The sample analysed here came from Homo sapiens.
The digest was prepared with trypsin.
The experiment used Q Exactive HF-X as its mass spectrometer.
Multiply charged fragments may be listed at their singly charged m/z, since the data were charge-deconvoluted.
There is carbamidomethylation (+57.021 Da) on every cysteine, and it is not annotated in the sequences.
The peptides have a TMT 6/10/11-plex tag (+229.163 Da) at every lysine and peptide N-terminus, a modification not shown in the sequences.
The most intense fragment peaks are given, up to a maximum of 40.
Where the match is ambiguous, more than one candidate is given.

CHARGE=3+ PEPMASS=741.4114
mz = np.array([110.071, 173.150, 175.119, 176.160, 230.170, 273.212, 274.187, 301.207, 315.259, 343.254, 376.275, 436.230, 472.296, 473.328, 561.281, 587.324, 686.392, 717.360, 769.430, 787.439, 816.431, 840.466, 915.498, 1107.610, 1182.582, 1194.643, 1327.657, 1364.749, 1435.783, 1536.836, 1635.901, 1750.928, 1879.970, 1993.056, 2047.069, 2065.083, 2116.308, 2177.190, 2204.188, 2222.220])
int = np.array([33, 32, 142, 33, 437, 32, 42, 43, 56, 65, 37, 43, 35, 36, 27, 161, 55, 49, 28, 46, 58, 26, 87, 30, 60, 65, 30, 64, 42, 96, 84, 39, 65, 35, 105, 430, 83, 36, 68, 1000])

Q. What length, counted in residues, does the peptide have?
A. Peptide length = 16 residues.

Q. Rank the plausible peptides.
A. IEDVTAGLSANKENFR
Confidence: 0.99

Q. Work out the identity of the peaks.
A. parent = 2222.22; intact tag = 230.17; b3 = 587.32; y1 = 175.12; y12 = 1536.84; b7 = 915.50; y13 = 1635.90; y15 = 1879.97; b1 = 343.25; y8 = 1194.64; y10 = 1364.75; a1 = 315.26; b4 = 686.39; b5 = 787.44; y3 = 436.23; y11 = 1435.78; y14 = 1750.93; b2 = 472.30; y7 = 1107.61; b5-H2O = 769.43; b6-H2O = 840.47

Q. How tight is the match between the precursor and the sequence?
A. The deviation from the calculated m/z of 741.4109 is +0.7 ppm.

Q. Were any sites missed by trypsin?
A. 1, namely after K12.

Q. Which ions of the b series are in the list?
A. b1, b2, b3, b4, b5 and b7.